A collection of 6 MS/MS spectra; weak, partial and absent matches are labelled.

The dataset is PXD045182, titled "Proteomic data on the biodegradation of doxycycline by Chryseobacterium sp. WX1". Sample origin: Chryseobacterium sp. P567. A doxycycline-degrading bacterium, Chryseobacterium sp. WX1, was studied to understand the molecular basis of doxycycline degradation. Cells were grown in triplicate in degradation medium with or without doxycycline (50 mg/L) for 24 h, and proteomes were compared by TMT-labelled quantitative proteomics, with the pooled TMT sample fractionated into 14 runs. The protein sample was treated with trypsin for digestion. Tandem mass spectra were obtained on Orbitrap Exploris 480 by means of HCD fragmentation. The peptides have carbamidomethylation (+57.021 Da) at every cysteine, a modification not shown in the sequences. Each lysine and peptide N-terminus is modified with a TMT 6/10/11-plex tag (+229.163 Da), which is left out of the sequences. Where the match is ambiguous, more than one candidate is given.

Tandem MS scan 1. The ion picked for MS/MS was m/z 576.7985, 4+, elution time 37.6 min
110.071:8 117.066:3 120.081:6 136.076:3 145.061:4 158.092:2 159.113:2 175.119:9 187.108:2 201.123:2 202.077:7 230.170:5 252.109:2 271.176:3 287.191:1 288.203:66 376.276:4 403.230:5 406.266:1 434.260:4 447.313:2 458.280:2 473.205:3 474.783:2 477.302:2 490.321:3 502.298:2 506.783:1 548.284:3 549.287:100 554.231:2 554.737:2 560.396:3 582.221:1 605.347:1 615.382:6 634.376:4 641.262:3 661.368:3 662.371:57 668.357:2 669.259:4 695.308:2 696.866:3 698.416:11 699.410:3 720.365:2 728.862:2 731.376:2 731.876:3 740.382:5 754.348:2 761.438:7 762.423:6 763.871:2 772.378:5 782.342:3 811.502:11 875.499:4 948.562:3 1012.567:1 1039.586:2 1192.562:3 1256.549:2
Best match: GFDIVSGGTDNHLM(ox)LVDLR
Certainty: good, 90%
Chemical formula: C97[13C]4H163N26[15N]O32S
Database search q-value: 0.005
Explained peaks:
H immonium 110.071
internal SG-CO 117.066
F immonium 120.081
internal SG 145.061
y1-NH3 158.092
internal VS-CO 159.113
y1 175.119
internal VS 187.108
whole tag 230.170
internal NH 252.109
y2-NH3 271.176
b1 287.191
y2 288.203
y3 403.230
a2 406.266
b2 434.260
y8-CH4SO^2+ 474.783
y4 502.298
y8^2+ 506.783
y15^3+ 548.284
b3 549.287
y5 615.382
a4 634.376
b4 662.371
y13-CH4SO^2+ 696.866
y6-CH4SO 698.416
y13^2+ 728.862
y14-CH4SO^2+ 740.382
b5 761.438
y6 762.423
y14-NH3^2+ 763.871
y14^2+ 772.378
y7-CH4SO 811.502
y7 875.499
y8-CH4SO 948.562
y8 1012.567

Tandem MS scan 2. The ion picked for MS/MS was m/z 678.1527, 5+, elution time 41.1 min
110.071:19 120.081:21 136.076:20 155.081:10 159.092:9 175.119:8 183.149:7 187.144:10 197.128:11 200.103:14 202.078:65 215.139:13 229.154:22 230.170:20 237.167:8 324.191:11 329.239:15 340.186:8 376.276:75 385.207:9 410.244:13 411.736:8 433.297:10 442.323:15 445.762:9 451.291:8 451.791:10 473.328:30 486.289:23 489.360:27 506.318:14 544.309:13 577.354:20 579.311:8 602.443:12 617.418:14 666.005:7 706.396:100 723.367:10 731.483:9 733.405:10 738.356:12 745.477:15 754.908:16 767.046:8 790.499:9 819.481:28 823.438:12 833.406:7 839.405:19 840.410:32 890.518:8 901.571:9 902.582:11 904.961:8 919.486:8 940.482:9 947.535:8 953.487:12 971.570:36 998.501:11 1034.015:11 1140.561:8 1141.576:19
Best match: IYAELAGAAMTADAYHMTAPHPEGAGAIK
Certainty: firm, 99%
Chemical formula: C145[13C]8H238N36[15N]2O44S2
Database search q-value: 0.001
Protein: 3-oxoacyl-[acyl-carrier-protein] synthase 2 (fabF, A0A411DRI8)
Explained peaks:
H immonium 110.071
Y immonium 136.076
internal AGA 200.103
whole tag 230.170
y1 376.276
internal AELA 385.207
y8^2+ 486.289
y2 489.360
b2 506.318
b3 577.354
y4 617.418
b4 706.396
y6 745.477
y13^2+ 754.908
b5 819.481
y14^2+ 823.438
b6 890.518
y15^2+ 904.961
y16^2+ 940.482
b7 947.535
y8 971.570
y20-H2O^2+ 1140.561

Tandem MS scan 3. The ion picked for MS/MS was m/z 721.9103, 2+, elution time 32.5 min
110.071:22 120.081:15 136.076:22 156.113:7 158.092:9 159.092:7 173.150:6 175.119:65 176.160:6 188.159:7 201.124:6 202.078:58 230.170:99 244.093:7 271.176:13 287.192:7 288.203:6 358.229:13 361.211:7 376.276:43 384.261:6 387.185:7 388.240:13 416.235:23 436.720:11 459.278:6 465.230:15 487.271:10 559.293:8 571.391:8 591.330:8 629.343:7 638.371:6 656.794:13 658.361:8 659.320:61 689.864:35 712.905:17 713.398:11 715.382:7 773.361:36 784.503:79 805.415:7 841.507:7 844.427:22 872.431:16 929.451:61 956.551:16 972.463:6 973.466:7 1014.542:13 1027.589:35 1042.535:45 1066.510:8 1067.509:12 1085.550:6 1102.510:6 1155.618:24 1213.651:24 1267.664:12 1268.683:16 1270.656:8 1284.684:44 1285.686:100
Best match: GEAGDNVGLLLR
Certainty: firm, 99%
Chemical formula: C59[13C]4H108N17[15N]O20
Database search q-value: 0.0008
Explained peaks:
y1-NH3 158.092
y1 175.119
whole tag 230.170
internal AGD 244.093
y2-NH3 271.176
b1 287.192
y2 288.203
y3-NH3 384.261
a2 388.240
b2 416.235
a3 459.278
b3 487.271
y5 571.391
b5 659.320
precursor-H2O^2+ 712.905
precursor-NH3^2+ 713.398
b6 773.361
y7 784.503
b7 872.431
b8 929.451
y9 956.551
a9 1014.542
y10 1027.589
b9 1042.535
b10 1155.618

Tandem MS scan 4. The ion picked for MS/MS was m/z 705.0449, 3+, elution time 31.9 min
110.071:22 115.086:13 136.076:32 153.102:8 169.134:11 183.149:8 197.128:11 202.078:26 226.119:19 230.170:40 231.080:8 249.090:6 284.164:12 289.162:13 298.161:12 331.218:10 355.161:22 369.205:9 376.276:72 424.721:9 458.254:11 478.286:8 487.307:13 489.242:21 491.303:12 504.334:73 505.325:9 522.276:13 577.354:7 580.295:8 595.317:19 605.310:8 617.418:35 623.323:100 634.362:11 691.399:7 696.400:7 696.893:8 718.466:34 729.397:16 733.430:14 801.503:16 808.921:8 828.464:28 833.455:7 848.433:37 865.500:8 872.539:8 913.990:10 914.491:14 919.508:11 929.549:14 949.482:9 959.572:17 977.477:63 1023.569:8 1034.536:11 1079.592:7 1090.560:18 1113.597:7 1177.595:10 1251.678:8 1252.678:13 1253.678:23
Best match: EYTPQEISAM(ox)TLQK
Certainty: firm, 99%
Chemical formula: C87[13C]8H155N19[15N]2O30S
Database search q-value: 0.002
Explained peaks:
Y immonium 136.076
internal PQ 226.119
whole tag 230.170
internal M(ox)T-H2O 231.080
internal M(ox)T 249.090
a1 331.218
internal PQE 355.161
y1 376.276
y2-NH3 487.307
y2 504.334
b2 522.276
b3-H2O 605.310
y3 617.418
b3 623.323
y4 718.466
y5-CH4SO 801.503
b5 848.433
y5 865.500
y6-CH4SO 872.539
y6-NH3 919.508
a6 949.482
y7-CH4SO 959.572
b6 977.477
y7 1023.569
b7 1090.560
b8 1177.595

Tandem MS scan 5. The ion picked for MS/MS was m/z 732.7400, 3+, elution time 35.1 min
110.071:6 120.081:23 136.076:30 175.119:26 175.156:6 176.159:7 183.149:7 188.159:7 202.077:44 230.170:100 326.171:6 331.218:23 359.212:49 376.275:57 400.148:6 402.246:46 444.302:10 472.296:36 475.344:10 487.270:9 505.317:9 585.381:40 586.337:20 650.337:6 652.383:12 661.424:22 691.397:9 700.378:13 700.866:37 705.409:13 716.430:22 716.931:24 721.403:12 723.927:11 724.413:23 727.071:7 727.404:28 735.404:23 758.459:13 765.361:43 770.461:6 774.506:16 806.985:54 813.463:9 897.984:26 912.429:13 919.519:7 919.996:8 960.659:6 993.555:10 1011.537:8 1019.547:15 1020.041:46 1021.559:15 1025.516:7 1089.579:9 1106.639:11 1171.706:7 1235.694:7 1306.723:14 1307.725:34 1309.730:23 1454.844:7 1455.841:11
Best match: EGAYDFISKPIDINR
Certainty: good, 95%
Chemical formula: C94[13C]8H160N22[15N]2O29
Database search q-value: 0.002
Explained peaks:
F immonium 120.081
Y immonium 136.076
y1 175.119
whole tag 230.170
internal PID 326.171
a1 331.218
b1 359.212
y3 402.246
b3 487.270
b4 650.337
y10^2+ 716.430
y10^2+ M+1 716.931
precursor-NH3^3+ 727.071
y6 727.404
b9^2+ 735.404
b5 765.361
b12^2+ 897.984
b6 912.429
b7 1025.516
y8 1171.706

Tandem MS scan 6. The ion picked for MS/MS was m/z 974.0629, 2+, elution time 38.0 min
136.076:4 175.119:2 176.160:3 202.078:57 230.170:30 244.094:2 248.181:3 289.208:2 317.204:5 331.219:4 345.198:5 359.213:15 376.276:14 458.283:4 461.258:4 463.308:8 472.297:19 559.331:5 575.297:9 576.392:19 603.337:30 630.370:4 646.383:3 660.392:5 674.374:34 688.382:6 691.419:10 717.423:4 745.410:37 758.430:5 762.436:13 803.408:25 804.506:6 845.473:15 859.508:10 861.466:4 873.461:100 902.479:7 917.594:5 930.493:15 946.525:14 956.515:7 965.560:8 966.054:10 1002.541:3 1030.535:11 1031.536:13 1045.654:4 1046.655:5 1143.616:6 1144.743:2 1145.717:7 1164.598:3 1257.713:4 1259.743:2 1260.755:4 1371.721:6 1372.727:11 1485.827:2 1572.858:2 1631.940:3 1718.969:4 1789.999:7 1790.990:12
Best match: SGSNIDVQIIDLSK
Certainty: tentative, 50%
Alternatives: SGSNIDVQIIDISK (tentative, 50%)
Leucine and isoleucine cannot be told apart here.
Explained peaks (best match):
whole tag 230.170
a1 289.208
b1 317.204
y1 376.276
b3 461.258
y2 463.308
b4 575.297
y3 576.392
y9^2+ 630.370
a5 660.392
b5 688.382
y4 691.419
b6 803.408
y5 804.506
b7 902.479
y6 917.594
precursor-NH3^2+ 965.560
precursor-NH3^2+ M+1 966.054
a8 1002.541
b8 1030.535
b8 M+1 1031.536
y7 1045.654
b9 1143.616
y9 1259.743
b11 1371.721